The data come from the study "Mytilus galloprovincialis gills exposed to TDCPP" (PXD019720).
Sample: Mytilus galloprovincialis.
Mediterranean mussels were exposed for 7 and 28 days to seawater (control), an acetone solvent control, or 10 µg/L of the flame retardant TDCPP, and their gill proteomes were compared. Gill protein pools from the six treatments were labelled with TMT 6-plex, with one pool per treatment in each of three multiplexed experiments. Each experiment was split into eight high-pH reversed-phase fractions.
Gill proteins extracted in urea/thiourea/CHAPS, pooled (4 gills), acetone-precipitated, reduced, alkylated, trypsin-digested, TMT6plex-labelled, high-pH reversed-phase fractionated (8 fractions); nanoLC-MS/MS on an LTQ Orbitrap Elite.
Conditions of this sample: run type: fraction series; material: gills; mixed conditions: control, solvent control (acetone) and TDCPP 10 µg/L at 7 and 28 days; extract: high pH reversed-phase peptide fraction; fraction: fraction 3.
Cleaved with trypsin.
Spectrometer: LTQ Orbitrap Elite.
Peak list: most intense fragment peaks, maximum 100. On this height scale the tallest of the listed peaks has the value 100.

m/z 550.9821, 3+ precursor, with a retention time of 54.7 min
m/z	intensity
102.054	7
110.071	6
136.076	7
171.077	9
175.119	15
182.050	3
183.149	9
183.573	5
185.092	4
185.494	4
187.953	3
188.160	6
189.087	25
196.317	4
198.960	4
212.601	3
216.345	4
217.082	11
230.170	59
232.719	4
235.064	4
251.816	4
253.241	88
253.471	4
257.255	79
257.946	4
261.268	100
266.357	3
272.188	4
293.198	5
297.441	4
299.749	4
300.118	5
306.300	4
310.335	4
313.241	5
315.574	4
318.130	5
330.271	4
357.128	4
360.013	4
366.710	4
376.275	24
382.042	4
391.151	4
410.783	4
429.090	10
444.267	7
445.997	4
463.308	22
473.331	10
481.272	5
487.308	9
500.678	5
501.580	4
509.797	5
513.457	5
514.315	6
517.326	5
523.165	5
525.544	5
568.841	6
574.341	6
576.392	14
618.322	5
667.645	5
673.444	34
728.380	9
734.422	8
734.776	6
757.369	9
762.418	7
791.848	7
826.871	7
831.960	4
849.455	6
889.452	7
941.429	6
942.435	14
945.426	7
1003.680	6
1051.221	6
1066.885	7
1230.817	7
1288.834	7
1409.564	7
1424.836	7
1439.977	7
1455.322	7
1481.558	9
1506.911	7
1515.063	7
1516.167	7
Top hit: SETSSK(tmt)EPLSK(tmt)
ID confidence: 99%
Alternatives: nothing close
Modifications: a TMT 6/10/11-plex tag on K6 and a TMT 6/10/11-plex tag on K11
Theoretical neutral mass: 1649.9242 Da
Neutral mass: 1649.924 Da
Residues the ladder does not order: S1-E2, S4-K6
Peak assignments: 102.05 imm(E), 189.09 a2, 217.08 b2, 230.17 intact tag, 300.12 b3-H2O, 318.13 b3, 376.28 y1, 463.31 y2, 576.39 y3, 673.44 y4, 849.46 b6